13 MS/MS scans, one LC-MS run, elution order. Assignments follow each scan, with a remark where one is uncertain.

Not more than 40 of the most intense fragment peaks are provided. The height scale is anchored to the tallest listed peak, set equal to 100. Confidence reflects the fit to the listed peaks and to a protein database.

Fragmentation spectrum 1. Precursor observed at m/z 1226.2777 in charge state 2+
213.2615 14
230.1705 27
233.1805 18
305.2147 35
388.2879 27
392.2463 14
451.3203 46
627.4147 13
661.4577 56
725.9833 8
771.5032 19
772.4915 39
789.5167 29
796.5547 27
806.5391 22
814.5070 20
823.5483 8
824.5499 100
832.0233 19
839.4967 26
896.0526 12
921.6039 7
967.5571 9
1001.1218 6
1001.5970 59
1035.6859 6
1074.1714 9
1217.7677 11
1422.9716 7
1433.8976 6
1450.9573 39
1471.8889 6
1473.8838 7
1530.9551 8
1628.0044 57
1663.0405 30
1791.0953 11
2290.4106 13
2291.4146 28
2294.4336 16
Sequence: (+304.21)-SK(+304.21)PPK(+304.21)PDQPLK(+304.21)
Probability: 99%
Runners-up: -
Bonds covered: 8 of 10
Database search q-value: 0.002
Assigned peaks: tag ion = 305.2147, b1+ = 392.2463, y1+ = 451.3203, int K(+304.21)PP = 627.4147, y3+ = 661.4577, b5++ = 725.9833, y4-H2O+ = 771.5032, y4-NH3+ = 772.4915, y4+ = 789.5167, a2+ = 796.5547, b2-H2O+ = 806.5391, y9++ = 814.5070, b2+ = 824.5499, b7++ = 832.0233, int PPK(+304.21)PD = 839.4967, b8++ = 896.0526, b3+ = 921.6039, int PPK(+304.21)PDQ = 967.5571, b10++ = 1001.1218, y6+ = 1001.5970, p-NH3++ = 1217.7677, a5+ = 1422.9716, y7+ = 1433.8976, b5+ = 1450.9573, y8+ = 1530.9551, y9+ = 1628.0044, b7+ = 1663.0405, b8+ = 1791.0953

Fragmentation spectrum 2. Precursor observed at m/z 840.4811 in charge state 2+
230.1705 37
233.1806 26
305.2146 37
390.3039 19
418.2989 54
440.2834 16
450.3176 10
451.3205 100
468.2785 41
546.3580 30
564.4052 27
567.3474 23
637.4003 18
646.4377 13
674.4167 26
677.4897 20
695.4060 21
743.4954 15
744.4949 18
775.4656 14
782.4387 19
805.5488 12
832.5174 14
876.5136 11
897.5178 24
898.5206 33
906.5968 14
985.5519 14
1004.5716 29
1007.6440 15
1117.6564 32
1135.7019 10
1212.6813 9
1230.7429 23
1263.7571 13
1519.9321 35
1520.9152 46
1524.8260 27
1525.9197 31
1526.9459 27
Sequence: (+304.21)-YVQSPYWK(+304.21) at M+1
Probability: 99%
Runners-up: -
Bonds covered: 6 of 7
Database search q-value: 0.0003
Assigned peaks: tag ion = 305.2146, a1+ = 440.2834, y1+ = 451.3205, b1+ = 468.2785, b2+ = 567.3474, y2+ = 637.4003, b3+ = 695.4060, b4+ = 782.4387, y4+ = 897.5178, y4+ 13C = 898.5206

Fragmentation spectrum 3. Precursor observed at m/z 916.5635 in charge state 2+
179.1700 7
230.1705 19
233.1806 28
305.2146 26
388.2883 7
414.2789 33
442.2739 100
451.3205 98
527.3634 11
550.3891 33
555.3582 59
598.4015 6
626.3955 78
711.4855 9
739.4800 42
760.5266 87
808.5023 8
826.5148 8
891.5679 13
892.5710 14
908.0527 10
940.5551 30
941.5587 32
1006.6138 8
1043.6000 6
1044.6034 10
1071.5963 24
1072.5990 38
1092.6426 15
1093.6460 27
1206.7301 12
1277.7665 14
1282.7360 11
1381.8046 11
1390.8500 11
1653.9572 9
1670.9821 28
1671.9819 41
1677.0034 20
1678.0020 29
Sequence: (+304.21)-HLAISNMPLVK(+304.21) at M+1
Probability: 99%
Runners-up: -
Bonds covered: 9 of 10
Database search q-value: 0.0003
Assigned peaks: tag ion = 305.2146, a1+ = 414.2789, b1+ = 442.2739, y1+ = 451.3205, a2+ = 527.3634, y2+ = 550.3891, b2+ = 555.3582, a3+ = 598.4015, b3+ = 626.3955, a4+ = 711.4855, b4+ = 739.4800, y4+ = 760.5266, b5-H2O+ = 808.5023, b5+ = 826.5148, y5+ = 891.5679, y5+ 13C = 892.5710, b6+ = 940.5551, b6+ 13C = 941.5587, a7+ = 1043.6000, a7+ 13C = 1044.6034, b7+ = 1071.5963, b7+ 13C = 1072.5990, y7+ = 1092.6426, y7+ 13C = 1093.6460

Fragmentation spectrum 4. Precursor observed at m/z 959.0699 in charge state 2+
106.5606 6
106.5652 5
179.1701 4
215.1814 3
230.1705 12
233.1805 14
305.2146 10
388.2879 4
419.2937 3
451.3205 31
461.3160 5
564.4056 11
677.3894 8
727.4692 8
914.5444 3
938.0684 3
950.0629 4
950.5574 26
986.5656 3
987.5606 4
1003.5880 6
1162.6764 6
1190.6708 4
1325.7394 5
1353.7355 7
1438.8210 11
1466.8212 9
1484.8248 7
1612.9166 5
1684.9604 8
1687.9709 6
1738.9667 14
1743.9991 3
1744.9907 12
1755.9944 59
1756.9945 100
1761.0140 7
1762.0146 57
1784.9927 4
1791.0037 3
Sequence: (+304.21)-RSELVNWYLK(+304.21) at M+1
Probability: 98%
Runners-up: -
Bonds covered: 6 of 9
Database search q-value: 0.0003
Assigned peaks: tag ion = 305.2146, y1+ = 451.3205, b1+ = 461.3160, y2+ = 564.4056, b3+ = 677.3894, y3+ = 727.4692, p-NH3++ = 950.0629, p-NH3++ 13C = 950.5574, b6-NH3+ = 986.5656, b6-NH3+ 13C = 987.5606, b6+ = 1003.5880

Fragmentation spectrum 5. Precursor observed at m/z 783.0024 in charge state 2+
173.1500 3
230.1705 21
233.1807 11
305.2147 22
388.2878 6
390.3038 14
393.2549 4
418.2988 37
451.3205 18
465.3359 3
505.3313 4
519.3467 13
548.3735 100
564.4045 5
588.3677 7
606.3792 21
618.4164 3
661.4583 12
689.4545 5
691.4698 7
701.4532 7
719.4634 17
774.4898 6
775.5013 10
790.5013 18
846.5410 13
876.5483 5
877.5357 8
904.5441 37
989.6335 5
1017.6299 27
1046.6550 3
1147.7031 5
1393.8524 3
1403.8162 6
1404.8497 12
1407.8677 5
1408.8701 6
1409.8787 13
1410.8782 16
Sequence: (+304.21)-LTSIANLPK(+304.21)
Probability: 99%
Runners-up: -
Bonds covered: 8 of 8
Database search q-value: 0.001
Assigned peaks: tag ion = 305.2147, a1+ = 390.3038, b1+ = 418.2988, y1+ = 451.3205, b2+ = 519.3467, y2+ = 548.3735, b3-H2O+ = 588.3677, b3+ = 606.3792, y3+ = 661.4583, a4+ = 691.4698, b4-H2O+ = 701.4532, b4+ = 719.4634, p-NH3++ = 774.4898, y4+ = 775.5013, b5+ = 790.5013, y5+ = 846.5410, a6+ = 876.5483, b6+ = 904.5441, a7+ = 989.6335, b7+ = 1017.6299, y7+ = 1046.6550, y8+ = 1147.7031

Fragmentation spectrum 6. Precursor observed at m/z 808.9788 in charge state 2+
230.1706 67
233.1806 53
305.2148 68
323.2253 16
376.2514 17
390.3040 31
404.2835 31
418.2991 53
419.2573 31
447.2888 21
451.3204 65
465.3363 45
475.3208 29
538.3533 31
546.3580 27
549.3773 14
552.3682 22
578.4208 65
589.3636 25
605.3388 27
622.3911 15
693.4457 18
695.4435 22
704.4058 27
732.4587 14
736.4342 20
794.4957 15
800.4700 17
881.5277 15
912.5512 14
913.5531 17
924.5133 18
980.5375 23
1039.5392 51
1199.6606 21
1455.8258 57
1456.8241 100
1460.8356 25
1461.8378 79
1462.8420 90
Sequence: none found

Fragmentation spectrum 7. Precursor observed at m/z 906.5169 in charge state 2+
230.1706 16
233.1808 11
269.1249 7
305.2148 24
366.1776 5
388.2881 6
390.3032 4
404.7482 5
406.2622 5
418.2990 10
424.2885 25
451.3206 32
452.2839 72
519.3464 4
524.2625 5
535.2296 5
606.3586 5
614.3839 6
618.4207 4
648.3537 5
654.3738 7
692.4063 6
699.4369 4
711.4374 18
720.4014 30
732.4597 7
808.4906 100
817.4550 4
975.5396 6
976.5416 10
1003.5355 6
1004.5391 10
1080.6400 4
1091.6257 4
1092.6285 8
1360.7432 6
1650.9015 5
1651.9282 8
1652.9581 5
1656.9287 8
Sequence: (+304.21)-FPGNPWPPYK(+304.21) at M+1
Probability: 99%
Runners-up: -
Bonds covered: 8 of 9
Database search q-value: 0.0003
Assigned peaks: int PGN = 269.1249, tag ion = 305.2148, int PGNP = 366.1776, a1+ = 424.2885, y1+ = 451.3206, b1+ = 452.2839, b3+ = 606.3586, y2+ = 614.3839, a4+ = 692.4063, y3+ = 711.4374, b4+ = 720.4014, y4+ = 808.4906, b5+ = 817.4550, a6+ = 975.5396, a6+ 13C = 976.5416, b6+ = 1003.5355, b6+ 13C = 1004.5391, y6+ = 1091.6257, y6+ 13C = 1092.6285

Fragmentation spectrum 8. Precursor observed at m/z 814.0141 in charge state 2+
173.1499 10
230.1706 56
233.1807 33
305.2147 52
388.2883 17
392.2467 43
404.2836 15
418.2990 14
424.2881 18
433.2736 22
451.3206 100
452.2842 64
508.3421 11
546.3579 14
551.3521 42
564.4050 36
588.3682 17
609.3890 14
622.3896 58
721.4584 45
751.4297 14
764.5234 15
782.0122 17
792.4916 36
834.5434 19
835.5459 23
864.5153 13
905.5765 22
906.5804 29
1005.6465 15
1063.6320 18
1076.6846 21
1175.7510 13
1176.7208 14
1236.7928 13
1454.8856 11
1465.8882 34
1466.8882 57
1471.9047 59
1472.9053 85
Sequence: (+304.21)-FVAVLGGNIK(+304.21) at M+1
Probability: 90%
Runners-up: -
Bonds covered: 7 of 9
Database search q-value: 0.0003
Assigned peaks: tag ion = 305.2147, a1+ = 424.2881, y1+ = 451.3206, b1+ = 452.2842, b2+ = 551.3521, y2+ = 564.4050, b3+ = 622.3896, b4+ = 721.4584, y5+ = 792.4916, b5+ = 834.5434, b5+ 13C = 835.5459, y6+ = 905.5765, y6+ 13C = 906.5804

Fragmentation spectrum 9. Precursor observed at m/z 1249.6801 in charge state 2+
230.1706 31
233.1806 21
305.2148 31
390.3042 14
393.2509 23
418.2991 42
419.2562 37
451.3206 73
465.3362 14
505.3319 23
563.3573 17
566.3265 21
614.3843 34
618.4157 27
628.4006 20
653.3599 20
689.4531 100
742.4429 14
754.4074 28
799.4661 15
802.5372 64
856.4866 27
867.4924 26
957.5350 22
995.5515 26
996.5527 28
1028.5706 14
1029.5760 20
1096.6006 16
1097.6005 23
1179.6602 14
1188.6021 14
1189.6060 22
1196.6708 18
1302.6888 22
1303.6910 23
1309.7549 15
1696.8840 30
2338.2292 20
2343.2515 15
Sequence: (+304.21)-NFSTLQTVLC(+57.02)ATGGGAYK(+304.21) at M+2
Probability: 99%
Runners-up: -
Bonds covered: 15 of 17
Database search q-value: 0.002
Assigned peaks: tag ion = 305.2148, b1+ = 419.2562, y1+ = 451.3206, b2+ = 566.3265, y2+ = 614.3843, b3+ = 653.3599, y4+ = 742.4429, b4+ = 754.4074, y5+ = 799.4661, y6+ = 856.4866, b5+ = 867.4924, y7+ = 957.5350, b6+ = 995.5515, b6+ 13C = 996.5527, y8+ = 1028.5706, y8+ 13C = 1029.5760, b7+ = 1096.6006, b7+ 13C = 1097.6005, y9+ = 1188.6021, y9+ 13C = 1189.6060

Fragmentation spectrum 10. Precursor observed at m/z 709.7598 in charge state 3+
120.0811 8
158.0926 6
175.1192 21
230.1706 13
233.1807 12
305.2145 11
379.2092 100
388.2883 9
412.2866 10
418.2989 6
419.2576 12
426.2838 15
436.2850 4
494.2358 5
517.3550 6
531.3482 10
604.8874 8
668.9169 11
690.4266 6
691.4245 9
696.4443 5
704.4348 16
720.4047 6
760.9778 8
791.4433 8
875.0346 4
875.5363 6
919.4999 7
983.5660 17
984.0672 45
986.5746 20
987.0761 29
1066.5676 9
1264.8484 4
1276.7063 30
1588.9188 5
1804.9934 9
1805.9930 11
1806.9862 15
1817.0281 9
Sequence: (+304.21)-NK(+304.21)PLFQALIDGFR
Probability: 99%
Runners-up: -
Bonds covered: 10 of 12
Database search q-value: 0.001
Assigned peaks: immonium F = 120.0811, y1-NH3+ = 158.0926, y1+ = 175.1192, tag ion = 305.2145, y3+ = 379.2092, b1+ = 419.2576, b2++ = 426.2838, y4+ = 494.2358, b4++ = 531.3482, b5++ = 604.8874, b6++ = 668.9169, b7++ = 704.4348, y6+ = 720.4047, b8++ = 760.9778, y7+ = 791.4433, b10++ = 875.0346, b10++ 13C = 875.5363, y8+ = 919.4999, y9+ = 1066.5676, y11+ = 1276.7063

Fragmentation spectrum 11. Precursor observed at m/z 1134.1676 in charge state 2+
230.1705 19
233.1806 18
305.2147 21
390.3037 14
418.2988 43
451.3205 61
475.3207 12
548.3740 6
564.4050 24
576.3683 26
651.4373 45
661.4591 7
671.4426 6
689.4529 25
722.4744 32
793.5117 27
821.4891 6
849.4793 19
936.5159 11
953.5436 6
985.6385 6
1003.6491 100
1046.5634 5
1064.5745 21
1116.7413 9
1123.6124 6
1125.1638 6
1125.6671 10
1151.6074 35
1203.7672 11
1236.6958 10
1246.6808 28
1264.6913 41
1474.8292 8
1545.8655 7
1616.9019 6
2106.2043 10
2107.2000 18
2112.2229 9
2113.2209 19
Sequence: (+304.21)-LGTLC(+57.02)SQSLPLAASLK(+304.21)
Probability: 99%
Runners-up: -
Bonds covered: 14 of 15
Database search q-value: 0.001
Assigned peaks: tag ion = 305.2147, a1+ = 390.3037, b1+ = 418.2988, y1+ = 451.3205, b2+ = 475.3207, a3+ = 548.3740, y2+ = 564.4050, b3+ = 576.3683, y3+ = 651.4373, a4+ = 661.4591, b4-H2O+ = 671.4426, b4+ = 689.4529, y4+ = 722.4744, y5+ = 793.5117, a5+ = 821.4891, b5+ = 849.4793, b6+ = 936.5159, y7-H2O+ = 985.6385, y7+ = 1003.6491, b7-H2O+ = 1046.5634, b7+ = 1064.5745, y8+ = 1116.7413, a8+ = 1123.6124, p-H2O++ = 1125.1638, p-NH3++ = 1125.6671, b8+ = 1151.6074, y9+ = 1203.7672, a9+ = 1236.6958, b9-H2O+ = 1246.6808, b9+ = 1264.6913, b11+ = 1474.8292, b12+ = 1545.8655, b13+ = 1616.9019

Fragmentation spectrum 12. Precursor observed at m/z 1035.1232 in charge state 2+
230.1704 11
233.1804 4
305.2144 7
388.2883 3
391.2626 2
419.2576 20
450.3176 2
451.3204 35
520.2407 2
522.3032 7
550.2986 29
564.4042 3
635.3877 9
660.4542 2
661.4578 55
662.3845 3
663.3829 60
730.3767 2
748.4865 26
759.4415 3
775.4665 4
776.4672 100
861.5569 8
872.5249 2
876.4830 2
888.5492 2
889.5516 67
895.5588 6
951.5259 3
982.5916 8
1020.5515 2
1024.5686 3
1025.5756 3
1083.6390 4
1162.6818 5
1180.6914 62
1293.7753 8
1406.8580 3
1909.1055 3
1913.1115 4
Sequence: (+304.21)-NMLLIPTSFSPLK(+304.21)
Probability: 99%
Runners-up: -
Bonds covered: 12 of 12
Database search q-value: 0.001
Assigned peaks: tag ion = 305.2144, a1+ = 391.2626, b1+ = 419.2576, y1+ = 451.3204, int PTSFS = 520.2407, a2+ = 522.3032, b2+ = 550.2986, y2+ = 564.4042, a3+ = 635.3877, y3+ = 661.4578, b3+ = 663.3829, y4+ = 748.4865, b4-NH3+ = 759.4415, b4+ = 776.4672, a5+ = 861.5569, b5-NH3+ = 872.5249, b5+ = 889.5516, y5+ = 895.5588, y6+ = 982.5916, y7+ = 1083.6390, y8-H2O+ = 1162.6818, y8+ = 1180.6914, y9+ = 1293.7753, y10+ = 1406.8580

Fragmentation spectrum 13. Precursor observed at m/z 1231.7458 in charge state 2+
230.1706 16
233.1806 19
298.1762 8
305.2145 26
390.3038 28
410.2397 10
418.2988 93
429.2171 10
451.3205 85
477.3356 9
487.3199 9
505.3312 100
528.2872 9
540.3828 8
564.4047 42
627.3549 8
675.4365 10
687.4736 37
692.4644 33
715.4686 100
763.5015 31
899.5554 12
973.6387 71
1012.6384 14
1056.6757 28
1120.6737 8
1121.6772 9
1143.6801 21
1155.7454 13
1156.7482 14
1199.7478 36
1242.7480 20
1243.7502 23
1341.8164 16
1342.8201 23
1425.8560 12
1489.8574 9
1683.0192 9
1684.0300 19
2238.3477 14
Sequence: (+304.21)-LSPLPSLMVVM(+15.99)PLAQIK(+304.21) at M+1
Probability: 99%
Runners-up: -
Bonds covered: 13 of 16
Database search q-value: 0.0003
Assigned peaks: int SPL = 298.1762, tag ion = 305.2145, a1+ = 390.3038, int PLAQ = 410.2397, b1+ = 418.2988, int PSLM = 429.2171, y1+ = 451.3205, a2+ = 477.3356, b2-H2O+ = 487.3199, b2+ = 505.3312, int PSLMV = 528.2872, y2+ = 564.4047, int PSLMVV = 627.3549, y3-NH3+ = 675.4365, a4+ = 687.4736, y3+ = 692.4644, b4+ = 715.4686, y4+ = 763.5015, b6+ = 899.5554, y6+ = 973.6387, b7+ = 1012.6384, y7-CH4SO+ = 1056.6757, y7+ = 1120.6737, y7+ 13C = 1121.6772, b8+ = 1143.6801, y8-CH4SO+ = 1155.7454, y8-CH4SO+ 13C = 1156.7482, b9+ = 1242.7480, b9+ 13C = 1243.7502, b10+ = 1341.8164, b10+ 13C = 1342.8201, y13-CH4SO+ = 1683.0192, y13-CH4SO+ 13C = 1684.0300

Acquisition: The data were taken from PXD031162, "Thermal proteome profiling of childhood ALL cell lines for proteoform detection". Source organism: Homo sapiens. Experimental condition: material: cells; health: childhood B cell precursor acute lymphoblastic leukemia; extract: soluble protein after heat treatment; fraction: 56. Digestion of the proteins employed trypsin. How were the spectra acquired? On Q Exactive HF, using HCD.